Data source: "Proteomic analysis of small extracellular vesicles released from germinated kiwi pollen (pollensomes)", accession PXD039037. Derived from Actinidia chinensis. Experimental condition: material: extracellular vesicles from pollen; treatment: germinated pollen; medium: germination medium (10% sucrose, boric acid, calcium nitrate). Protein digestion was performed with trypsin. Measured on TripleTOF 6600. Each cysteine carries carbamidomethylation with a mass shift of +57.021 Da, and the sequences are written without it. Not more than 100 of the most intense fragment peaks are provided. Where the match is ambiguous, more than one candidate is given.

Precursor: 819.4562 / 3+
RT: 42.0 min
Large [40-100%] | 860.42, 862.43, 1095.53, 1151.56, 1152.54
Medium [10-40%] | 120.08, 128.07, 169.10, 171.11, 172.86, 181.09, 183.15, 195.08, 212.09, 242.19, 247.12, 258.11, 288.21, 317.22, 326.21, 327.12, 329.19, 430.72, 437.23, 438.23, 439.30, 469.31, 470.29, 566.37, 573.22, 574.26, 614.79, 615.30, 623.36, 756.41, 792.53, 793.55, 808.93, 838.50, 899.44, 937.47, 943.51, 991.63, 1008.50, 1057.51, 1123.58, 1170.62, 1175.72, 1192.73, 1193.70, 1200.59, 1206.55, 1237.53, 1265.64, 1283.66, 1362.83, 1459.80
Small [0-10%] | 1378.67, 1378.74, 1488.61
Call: KLNLPILPTTTIGSFPQTMDLR 90%
Modified residues: none | Molecular formula: C111H186N28O32S | Calculated monoisotopic mass: 2455.3509 Da | Mass error: -1.7 ppm | Bond coverage: 9 of 21 | Organism: Actinidia chinensis | Measured neutral mass: 2455.347 Da
Fragment matches:
288.21 y2 +LR
860.42 y7
430.72 y7++
1151.56 y10 +GSF
242.19 b2 +KL
469.31 b4 +NL
566.37 b5 +P
792.53 b7 +IL
1192.73 b11
1362.83 b13 +IG
1175.72 b11-NH3
838.50 b16-H2O++